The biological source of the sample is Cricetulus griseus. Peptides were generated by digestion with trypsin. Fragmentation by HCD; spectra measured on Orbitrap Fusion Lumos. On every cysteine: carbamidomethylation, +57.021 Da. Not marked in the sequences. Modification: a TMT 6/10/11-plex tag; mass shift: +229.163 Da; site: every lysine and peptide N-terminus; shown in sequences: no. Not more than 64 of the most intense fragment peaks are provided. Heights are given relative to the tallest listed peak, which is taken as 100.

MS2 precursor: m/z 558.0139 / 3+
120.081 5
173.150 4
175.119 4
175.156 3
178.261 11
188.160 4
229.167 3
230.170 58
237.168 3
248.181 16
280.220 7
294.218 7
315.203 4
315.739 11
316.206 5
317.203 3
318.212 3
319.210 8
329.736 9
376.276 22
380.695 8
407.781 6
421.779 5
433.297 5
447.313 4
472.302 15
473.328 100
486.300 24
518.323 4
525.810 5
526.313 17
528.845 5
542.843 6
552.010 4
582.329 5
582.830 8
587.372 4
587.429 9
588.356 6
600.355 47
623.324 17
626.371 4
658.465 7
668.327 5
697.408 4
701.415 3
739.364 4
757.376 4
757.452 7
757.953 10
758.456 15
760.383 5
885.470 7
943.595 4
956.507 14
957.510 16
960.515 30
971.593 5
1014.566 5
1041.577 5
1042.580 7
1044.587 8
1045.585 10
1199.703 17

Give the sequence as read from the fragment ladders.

With m/z 558.0139 and charge 3+, the precursor has a neutral mass of 1671.020 Da.

y series, read from the C-terminus, starting from water plus a proton (19.018):
y1 376.276: +357.258 = K(+229.16)
y2 473.328: +97.052 = P
y3 588.356: +115.028 = D
y 1014.566: +426.210 = an unresolved gap
Final y -> MH+: 657.46 = tentatively A + K(+229.16), after taking off the terminal +229.16, order unknown

Here is the b series, read from the N-terminus and starting from a proton (1.007):
b1 587.429: +586.422 = K(+229.16) with the terminal +229.16
b2 658.465: +71.036 = A
b 971.593: +313.128 = an unresolved gap
b 1199.703: +228.110 = tentatively D + L/I, or E + V, or M + P, order unknown
The last b ion falls 454.31 short of MH+ minus water, which corresponds to tentatively K(+229.16) + P, order unknown

Between the cleavages of b 971.593 and y 588.356, by the precursor mass: 113.09 = L/I

These singly charged ions give only part of the sequence: KA[gap 313.128]LDPK. Read L as L or I.

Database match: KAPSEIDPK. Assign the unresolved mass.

Gap 313.128 -> PSE (313.127)
Total: 1671.018 Da calculated, 1671.020 Da from the precursor.

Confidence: firm
Assignments: 230.170 whole tag, 237.168 y2^2+, 294.218 b1^2+, 329.736 b2^2+, 376.276 y1, 421.779 b4^2+, 473.328 y2, 486.300 b5^2+, 542.843 b6^2+, 552.010 p-H2O^3+, 587.429 b1, 588.356 y3, 600.355 b7^2+, 658.465 b2, 943.595 a5, 971.593 b5, 1014.566 y7, 1199.703 b7